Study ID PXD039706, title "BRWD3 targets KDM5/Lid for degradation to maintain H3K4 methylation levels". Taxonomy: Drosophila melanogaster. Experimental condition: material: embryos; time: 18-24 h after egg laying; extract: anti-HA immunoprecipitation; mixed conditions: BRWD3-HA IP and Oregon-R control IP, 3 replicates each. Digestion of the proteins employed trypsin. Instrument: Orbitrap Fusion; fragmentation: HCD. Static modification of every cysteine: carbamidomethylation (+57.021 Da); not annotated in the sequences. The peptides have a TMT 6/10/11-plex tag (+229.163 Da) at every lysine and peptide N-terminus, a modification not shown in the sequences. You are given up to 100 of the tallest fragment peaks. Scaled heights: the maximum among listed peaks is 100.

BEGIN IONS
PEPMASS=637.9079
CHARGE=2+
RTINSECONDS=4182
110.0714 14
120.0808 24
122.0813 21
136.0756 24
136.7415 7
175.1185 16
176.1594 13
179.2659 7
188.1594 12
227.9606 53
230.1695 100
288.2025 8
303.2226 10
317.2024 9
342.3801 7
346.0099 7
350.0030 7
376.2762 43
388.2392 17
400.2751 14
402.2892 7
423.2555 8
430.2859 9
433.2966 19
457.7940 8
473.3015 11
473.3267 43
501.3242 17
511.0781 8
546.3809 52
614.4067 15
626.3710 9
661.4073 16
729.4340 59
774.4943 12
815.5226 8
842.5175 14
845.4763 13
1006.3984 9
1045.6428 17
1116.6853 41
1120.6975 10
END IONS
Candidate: TGLLDLGK, probability 0.99
Mods: only the fixed ones | Matched intensity: 51% | Cleavages seen: 6 of 7 | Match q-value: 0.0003 | Species: Drosophila melanogaster
Fragment assignments: 230.1695 = tag ion, 303.2226 = a1, 376.2762 = y1, 388.2392 = b2, 433.2966 = y2, 473.3267 = a3, 501.3242 = b3, 546.3809 = y3, 614.4067 = b4, 661.4073 = y4, 729.4340 = b5, 774.4943 = y5, 842.5175 = b6